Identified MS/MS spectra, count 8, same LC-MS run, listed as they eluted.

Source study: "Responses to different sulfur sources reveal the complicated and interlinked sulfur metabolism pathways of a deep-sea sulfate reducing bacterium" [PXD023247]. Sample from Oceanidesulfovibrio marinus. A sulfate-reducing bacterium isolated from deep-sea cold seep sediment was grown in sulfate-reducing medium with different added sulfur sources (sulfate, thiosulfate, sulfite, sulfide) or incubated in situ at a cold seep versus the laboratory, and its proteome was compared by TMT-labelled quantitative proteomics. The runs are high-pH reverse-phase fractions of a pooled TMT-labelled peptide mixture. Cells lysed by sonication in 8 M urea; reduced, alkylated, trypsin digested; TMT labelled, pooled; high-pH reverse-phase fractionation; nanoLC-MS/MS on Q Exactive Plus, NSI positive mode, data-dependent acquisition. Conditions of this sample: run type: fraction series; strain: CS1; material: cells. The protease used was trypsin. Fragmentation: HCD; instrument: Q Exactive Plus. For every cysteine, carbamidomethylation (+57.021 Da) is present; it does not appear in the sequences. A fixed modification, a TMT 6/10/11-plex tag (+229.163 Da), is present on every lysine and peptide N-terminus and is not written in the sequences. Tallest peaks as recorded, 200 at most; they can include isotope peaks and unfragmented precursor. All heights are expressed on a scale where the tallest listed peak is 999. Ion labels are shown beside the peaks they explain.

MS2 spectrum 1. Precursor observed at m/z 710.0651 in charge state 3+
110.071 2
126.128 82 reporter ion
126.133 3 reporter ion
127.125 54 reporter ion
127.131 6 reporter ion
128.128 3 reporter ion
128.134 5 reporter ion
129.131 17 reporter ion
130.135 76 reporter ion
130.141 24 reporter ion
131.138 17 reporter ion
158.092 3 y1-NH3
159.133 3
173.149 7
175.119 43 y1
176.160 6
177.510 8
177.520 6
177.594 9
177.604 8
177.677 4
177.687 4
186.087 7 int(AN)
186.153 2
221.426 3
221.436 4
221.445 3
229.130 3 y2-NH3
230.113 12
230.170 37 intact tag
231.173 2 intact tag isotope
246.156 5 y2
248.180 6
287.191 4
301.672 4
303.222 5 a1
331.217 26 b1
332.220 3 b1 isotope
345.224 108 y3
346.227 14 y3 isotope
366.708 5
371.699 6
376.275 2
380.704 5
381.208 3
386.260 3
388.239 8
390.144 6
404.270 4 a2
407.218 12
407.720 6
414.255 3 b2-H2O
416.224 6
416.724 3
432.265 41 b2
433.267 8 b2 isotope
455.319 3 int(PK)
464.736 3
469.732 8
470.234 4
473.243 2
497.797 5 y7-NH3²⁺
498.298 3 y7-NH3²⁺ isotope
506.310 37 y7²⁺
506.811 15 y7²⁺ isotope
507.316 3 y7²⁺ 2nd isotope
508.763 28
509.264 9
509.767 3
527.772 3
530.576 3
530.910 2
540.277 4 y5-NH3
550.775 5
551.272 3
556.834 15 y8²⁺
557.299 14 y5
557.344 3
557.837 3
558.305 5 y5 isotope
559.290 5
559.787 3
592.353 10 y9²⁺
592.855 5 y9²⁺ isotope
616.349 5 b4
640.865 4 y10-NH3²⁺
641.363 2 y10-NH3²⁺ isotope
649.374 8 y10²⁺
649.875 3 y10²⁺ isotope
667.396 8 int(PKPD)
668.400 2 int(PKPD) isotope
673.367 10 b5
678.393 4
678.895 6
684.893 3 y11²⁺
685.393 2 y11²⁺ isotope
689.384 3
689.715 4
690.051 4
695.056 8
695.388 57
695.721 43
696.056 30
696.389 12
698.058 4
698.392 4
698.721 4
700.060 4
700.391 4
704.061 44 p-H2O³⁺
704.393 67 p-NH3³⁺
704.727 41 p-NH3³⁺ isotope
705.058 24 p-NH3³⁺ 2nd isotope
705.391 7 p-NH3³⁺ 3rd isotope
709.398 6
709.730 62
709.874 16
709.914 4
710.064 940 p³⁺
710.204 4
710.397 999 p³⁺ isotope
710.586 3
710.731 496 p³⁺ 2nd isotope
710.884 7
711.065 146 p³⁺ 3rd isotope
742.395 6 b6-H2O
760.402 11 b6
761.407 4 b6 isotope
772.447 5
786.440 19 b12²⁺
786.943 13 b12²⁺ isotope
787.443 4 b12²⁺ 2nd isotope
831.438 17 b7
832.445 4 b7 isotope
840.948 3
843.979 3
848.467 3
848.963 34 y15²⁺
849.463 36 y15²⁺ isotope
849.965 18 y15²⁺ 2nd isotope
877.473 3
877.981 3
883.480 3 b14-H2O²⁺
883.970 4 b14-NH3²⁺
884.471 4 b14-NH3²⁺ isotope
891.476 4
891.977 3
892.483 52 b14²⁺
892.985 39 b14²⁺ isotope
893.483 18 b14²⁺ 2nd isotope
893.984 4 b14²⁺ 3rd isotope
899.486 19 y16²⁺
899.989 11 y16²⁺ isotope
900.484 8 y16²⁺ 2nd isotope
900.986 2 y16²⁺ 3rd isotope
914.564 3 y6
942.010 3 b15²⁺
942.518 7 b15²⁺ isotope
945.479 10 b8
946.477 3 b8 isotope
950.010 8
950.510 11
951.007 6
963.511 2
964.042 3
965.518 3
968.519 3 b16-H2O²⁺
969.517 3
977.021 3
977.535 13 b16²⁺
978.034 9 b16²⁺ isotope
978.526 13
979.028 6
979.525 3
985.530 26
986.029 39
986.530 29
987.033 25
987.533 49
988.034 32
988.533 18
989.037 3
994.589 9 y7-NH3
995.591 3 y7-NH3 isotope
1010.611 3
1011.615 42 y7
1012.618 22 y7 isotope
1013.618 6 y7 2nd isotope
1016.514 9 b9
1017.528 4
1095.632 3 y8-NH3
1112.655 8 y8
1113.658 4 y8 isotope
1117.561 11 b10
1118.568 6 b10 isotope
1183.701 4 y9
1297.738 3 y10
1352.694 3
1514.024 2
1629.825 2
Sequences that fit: {"TTPSGSANATPKPDVAR": "99%"}

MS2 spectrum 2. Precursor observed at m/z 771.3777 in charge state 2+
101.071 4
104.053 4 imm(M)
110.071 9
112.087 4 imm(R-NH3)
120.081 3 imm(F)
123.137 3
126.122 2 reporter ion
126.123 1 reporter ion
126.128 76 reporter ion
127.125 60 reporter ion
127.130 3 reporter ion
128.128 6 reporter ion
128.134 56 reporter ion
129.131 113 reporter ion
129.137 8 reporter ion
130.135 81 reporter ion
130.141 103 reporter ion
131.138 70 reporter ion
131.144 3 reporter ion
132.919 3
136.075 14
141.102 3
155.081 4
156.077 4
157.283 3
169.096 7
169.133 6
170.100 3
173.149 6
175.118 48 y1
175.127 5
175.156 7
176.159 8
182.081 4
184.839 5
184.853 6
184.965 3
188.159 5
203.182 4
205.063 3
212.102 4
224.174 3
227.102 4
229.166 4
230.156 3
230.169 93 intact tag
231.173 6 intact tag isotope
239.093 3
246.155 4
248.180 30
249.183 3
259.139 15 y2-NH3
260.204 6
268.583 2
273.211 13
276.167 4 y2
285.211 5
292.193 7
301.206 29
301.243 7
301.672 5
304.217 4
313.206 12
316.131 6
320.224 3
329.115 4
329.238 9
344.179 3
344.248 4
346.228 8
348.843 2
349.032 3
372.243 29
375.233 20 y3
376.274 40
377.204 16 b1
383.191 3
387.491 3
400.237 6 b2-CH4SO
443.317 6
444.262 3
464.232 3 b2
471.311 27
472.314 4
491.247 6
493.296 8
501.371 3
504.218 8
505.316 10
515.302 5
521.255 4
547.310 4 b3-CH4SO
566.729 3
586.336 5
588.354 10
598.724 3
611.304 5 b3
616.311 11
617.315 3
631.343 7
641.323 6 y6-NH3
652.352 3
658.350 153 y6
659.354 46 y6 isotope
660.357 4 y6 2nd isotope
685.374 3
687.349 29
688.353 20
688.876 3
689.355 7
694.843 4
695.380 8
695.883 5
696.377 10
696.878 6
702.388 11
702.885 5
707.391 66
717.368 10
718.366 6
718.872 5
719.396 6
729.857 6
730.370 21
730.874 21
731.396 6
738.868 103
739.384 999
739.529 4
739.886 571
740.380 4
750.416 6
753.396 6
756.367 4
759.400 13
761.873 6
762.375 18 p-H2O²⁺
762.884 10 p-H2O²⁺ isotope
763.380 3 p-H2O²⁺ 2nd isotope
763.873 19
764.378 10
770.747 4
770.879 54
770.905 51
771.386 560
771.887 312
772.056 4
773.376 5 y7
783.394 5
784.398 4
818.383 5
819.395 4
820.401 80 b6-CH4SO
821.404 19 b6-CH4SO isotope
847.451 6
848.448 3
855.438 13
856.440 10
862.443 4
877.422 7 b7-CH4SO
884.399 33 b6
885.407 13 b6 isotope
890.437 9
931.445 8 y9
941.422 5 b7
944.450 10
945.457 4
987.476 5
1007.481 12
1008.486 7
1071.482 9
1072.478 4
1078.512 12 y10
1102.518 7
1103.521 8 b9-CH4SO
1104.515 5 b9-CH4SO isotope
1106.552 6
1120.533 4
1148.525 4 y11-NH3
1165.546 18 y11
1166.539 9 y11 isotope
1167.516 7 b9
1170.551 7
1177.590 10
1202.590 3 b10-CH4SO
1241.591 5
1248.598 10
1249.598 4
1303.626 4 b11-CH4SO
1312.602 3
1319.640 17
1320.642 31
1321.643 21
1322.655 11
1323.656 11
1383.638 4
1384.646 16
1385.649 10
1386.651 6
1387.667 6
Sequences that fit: {"M(ox)SFGTDGPEVTR": "90%"}
Likely interfering peptide: AAVCQM(ox)MEK (2+), giving 372.24 b2, 376.27 y1, 471.31 b3, 505.32 y2, 631.34 b4, 759.40 b5, 783.39 y4, 1071.48 y6, 1170.55 y7, 1241.59 y8

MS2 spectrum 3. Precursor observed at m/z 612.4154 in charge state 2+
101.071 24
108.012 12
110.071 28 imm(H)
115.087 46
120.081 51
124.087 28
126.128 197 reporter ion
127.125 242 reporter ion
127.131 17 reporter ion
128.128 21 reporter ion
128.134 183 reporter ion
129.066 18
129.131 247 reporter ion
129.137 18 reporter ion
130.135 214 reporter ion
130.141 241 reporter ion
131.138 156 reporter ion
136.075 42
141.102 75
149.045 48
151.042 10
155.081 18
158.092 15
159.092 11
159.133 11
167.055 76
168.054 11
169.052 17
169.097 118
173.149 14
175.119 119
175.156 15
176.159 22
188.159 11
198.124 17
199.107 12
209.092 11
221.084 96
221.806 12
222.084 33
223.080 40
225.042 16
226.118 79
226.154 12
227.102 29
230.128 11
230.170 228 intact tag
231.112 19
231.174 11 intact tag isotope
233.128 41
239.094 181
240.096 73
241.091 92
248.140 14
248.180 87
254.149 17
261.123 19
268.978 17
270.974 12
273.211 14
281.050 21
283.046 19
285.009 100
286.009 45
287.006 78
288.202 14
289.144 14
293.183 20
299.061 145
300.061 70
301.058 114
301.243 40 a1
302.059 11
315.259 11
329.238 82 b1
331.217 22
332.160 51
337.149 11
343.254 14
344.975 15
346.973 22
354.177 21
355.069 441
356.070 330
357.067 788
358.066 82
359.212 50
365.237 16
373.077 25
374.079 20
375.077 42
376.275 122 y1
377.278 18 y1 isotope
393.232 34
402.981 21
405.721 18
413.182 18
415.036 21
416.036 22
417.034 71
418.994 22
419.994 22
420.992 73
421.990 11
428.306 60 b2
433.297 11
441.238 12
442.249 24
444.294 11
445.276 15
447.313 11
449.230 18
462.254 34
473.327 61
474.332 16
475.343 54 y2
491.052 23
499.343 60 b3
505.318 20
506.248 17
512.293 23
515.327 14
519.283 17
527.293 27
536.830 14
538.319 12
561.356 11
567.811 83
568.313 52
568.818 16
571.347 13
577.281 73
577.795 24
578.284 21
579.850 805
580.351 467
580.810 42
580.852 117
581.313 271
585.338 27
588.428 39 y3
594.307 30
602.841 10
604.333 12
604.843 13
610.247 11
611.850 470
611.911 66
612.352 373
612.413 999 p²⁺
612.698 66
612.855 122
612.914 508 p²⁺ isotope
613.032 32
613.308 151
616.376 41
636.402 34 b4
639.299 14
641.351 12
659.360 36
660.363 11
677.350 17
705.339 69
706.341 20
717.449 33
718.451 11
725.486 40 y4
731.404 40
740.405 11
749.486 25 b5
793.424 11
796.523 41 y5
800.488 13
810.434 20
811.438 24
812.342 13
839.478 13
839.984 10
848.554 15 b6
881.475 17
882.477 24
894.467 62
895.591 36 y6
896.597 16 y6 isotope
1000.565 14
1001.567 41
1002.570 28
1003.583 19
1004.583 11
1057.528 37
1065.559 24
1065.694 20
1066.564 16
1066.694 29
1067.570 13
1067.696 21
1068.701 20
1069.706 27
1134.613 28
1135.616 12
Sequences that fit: {"VVAHLVK": "90%"}

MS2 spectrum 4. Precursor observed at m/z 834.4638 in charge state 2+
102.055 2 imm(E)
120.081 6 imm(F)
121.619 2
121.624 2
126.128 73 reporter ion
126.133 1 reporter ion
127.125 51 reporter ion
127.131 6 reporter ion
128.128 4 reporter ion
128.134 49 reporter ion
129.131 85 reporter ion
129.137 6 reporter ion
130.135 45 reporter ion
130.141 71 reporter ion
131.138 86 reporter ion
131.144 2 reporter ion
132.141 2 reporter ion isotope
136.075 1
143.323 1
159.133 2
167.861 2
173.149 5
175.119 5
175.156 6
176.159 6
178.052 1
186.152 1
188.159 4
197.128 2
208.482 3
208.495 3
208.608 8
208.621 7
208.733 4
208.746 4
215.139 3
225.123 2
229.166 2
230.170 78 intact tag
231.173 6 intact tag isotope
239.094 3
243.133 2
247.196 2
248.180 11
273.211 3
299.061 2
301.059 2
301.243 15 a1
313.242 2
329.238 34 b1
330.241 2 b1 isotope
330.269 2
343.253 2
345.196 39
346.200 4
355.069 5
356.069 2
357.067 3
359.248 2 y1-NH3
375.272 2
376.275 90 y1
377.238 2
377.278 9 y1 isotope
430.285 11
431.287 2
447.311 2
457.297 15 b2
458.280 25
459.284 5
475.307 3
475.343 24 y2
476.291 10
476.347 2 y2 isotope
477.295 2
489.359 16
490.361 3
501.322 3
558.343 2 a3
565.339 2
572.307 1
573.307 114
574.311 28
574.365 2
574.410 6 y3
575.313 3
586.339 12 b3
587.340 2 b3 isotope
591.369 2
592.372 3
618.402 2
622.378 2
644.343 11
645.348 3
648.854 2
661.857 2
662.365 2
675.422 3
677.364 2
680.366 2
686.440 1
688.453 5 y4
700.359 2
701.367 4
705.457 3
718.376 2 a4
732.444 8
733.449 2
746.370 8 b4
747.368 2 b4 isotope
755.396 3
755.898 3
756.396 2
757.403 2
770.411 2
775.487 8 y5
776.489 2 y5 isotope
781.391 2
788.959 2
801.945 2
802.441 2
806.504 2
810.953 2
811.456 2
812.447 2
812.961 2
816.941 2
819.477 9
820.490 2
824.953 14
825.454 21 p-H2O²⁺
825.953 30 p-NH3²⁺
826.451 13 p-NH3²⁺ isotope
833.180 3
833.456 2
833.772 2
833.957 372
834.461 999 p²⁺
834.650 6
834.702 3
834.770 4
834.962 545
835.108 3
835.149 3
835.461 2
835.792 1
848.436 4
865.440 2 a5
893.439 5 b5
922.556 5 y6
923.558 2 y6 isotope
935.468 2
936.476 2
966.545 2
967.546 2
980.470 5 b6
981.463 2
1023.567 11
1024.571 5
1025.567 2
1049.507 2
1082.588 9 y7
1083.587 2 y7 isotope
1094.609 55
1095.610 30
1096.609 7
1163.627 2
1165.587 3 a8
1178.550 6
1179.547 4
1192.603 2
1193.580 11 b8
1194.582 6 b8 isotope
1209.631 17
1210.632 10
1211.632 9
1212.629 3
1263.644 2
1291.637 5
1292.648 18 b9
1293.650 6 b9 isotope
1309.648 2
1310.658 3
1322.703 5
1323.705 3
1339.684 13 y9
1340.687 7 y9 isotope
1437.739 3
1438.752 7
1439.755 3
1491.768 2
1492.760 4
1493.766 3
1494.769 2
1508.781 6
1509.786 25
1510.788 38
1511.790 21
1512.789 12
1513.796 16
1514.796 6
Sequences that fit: {"VQECFSNVVK": "99%"}

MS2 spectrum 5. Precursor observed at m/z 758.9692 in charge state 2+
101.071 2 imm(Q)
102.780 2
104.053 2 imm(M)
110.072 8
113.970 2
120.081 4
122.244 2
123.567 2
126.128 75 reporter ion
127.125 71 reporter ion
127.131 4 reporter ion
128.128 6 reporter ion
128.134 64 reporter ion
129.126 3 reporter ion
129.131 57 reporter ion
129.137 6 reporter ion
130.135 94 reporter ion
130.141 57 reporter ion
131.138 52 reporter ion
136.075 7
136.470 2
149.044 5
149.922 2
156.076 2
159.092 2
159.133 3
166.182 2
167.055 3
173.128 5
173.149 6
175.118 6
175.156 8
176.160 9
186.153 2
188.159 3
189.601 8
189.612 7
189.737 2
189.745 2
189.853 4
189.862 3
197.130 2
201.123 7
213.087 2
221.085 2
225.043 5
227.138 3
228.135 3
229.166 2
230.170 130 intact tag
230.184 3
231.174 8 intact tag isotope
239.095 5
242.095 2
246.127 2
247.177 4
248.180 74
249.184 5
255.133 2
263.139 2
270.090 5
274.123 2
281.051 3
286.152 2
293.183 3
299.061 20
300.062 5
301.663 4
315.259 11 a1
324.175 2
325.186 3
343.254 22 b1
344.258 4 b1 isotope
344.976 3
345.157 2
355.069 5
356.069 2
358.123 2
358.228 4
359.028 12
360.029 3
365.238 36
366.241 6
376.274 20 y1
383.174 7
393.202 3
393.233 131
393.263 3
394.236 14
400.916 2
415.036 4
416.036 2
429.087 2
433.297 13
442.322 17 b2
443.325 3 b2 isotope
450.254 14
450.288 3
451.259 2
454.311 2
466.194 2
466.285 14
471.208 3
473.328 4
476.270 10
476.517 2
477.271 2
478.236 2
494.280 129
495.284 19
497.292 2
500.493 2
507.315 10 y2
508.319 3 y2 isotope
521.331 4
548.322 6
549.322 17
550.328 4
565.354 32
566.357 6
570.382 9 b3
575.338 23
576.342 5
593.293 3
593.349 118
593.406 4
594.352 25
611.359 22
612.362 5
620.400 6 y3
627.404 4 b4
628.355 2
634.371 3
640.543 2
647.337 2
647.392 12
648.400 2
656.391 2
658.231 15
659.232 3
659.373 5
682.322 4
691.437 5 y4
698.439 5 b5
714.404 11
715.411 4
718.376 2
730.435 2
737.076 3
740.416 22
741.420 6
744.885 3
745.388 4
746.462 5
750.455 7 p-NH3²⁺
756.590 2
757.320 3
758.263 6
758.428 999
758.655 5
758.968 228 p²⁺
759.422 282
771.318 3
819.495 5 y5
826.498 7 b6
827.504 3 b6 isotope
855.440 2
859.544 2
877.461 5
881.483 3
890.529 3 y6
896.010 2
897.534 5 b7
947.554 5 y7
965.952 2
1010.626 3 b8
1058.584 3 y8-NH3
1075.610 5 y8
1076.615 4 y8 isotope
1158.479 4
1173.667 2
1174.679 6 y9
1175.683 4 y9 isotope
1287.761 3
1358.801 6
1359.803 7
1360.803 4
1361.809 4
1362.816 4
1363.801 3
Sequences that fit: {"IVQGAQALMK": "90%"}

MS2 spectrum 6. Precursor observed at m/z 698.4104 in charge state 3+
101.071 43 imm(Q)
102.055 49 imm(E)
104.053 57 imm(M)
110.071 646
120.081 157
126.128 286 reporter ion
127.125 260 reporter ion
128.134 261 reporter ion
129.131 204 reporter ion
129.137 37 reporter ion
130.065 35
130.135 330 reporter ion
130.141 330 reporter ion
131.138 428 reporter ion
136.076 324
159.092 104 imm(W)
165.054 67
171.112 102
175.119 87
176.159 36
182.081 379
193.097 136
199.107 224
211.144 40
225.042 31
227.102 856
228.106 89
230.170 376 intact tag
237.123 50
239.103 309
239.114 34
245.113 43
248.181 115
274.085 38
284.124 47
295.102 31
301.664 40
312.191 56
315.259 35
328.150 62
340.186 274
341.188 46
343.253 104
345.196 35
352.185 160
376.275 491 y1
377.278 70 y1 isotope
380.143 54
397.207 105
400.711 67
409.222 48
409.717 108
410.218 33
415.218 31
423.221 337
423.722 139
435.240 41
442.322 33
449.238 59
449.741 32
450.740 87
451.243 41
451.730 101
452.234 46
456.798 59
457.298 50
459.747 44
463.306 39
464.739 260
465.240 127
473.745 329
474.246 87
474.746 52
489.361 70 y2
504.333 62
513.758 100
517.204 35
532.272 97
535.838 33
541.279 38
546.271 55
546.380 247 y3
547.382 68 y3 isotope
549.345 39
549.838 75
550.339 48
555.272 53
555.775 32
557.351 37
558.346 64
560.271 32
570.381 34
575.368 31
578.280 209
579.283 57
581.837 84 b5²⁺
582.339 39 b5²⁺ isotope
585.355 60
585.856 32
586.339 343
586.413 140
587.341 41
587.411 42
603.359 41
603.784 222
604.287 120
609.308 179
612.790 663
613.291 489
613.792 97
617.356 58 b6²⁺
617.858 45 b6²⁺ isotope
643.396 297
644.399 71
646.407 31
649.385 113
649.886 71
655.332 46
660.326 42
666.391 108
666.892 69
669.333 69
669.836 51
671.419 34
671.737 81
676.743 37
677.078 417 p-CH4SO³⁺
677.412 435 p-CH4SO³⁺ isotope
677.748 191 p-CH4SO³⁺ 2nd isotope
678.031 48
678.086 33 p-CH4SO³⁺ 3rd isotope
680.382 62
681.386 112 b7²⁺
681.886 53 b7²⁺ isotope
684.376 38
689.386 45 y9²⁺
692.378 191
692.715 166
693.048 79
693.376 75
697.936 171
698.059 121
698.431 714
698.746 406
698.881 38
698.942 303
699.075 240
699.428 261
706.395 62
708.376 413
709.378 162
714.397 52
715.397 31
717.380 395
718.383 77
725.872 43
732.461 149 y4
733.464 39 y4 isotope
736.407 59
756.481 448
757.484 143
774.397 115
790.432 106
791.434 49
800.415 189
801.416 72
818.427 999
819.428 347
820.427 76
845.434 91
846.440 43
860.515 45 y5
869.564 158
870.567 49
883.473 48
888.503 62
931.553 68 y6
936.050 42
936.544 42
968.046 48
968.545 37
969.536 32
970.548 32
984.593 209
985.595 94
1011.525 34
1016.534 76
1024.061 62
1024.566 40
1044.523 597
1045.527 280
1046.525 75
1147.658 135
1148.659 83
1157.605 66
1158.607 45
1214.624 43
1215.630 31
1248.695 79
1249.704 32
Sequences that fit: {"KEM(ox)IWAQWGLK": "90%"}

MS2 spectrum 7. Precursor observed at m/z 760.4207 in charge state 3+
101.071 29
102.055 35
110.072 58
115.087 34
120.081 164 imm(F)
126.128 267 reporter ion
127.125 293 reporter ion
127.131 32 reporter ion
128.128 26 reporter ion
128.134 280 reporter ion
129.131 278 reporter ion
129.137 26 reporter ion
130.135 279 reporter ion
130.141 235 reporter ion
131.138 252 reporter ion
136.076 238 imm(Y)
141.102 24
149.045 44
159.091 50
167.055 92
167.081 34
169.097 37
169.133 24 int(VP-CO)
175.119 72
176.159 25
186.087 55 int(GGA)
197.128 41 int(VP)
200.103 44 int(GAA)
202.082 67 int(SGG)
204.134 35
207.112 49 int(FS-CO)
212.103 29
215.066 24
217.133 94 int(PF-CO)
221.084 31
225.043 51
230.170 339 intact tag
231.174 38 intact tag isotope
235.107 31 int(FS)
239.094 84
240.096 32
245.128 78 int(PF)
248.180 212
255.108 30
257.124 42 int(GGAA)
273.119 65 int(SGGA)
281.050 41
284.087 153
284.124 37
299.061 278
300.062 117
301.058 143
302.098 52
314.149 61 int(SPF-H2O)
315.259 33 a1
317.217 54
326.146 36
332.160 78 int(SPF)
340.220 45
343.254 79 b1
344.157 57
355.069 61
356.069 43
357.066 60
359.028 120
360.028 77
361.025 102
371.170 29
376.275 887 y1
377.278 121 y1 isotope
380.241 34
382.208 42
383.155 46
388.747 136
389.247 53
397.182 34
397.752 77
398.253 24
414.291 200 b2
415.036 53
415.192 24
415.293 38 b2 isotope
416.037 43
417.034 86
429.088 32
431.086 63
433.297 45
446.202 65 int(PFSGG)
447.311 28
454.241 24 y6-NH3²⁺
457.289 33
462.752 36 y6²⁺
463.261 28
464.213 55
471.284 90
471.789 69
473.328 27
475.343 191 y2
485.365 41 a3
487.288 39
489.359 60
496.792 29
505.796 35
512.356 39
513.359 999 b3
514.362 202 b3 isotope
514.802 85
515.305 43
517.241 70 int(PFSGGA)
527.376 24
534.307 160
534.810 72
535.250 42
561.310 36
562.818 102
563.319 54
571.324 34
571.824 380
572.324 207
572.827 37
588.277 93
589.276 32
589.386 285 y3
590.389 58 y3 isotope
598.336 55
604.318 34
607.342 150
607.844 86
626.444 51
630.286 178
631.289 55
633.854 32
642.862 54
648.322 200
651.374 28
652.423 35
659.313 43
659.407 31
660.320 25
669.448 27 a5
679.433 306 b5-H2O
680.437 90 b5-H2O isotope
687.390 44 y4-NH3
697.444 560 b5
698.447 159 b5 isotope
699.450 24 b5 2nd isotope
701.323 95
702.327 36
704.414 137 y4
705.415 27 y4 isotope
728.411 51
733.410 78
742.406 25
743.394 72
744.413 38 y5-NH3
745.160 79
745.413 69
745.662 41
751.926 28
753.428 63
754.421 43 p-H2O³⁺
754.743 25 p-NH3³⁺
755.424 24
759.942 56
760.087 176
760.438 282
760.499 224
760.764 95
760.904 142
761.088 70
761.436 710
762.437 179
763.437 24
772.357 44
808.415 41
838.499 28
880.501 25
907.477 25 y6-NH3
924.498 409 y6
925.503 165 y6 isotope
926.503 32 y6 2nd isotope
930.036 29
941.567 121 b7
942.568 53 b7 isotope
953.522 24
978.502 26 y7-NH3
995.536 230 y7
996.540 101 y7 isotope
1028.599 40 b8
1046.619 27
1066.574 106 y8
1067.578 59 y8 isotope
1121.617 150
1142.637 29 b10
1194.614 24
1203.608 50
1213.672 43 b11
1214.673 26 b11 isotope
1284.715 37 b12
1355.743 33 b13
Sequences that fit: {"IAVPSPFSGGAAAYGDNVK": "99%"}

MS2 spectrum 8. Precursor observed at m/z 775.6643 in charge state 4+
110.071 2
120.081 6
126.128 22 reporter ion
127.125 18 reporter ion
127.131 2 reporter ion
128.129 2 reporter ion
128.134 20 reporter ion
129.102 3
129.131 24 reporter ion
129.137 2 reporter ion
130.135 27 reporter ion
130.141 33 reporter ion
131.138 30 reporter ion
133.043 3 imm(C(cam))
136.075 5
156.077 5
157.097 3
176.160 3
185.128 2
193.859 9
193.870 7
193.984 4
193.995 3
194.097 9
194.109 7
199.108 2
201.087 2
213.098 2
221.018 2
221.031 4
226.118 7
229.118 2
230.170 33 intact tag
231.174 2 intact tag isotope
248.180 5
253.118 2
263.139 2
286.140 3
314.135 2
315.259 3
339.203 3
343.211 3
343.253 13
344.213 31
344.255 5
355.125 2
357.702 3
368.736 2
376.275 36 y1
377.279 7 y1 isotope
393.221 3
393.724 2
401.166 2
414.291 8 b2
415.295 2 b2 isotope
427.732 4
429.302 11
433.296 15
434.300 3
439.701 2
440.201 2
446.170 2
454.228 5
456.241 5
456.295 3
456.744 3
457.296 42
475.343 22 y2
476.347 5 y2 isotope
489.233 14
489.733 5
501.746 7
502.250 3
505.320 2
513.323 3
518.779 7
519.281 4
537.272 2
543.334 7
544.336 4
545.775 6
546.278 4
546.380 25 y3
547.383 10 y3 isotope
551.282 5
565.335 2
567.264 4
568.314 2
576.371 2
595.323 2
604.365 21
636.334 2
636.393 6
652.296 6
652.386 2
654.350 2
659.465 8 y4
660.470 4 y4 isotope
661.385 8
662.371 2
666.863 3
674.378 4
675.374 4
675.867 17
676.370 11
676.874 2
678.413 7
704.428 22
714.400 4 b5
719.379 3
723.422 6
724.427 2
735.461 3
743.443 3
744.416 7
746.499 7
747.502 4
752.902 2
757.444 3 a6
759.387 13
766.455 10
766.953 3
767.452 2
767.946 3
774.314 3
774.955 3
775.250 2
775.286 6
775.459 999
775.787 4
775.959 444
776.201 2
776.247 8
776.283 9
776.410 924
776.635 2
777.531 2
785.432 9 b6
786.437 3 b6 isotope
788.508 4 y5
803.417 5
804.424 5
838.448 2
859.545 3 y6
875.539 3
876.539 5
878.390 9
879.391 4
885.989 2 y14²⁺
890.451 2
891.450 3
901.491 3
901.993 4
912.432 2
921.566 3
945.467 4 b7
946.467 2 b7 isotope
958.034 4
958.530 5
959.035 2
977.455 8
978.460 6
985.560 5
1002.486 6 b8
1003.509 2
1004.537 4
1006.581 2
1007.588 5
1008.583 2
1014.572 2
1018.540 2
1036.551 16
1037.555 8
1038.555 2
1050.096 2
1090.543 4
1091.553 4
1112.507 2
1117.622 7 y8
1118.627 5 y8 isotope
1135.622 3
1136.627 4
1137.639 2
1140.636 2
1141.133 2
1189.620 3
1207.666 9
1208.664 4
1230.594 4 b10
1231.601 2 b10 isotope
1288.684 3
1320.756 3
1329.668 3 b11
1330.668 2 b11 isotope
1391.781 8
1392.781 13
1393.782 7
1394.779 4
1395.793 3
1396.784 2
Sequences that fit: {"ALDQGACGVEVPQIDTVEEAELAVK": "99%"}
Taxon: Oceanidesulfovibrio marinus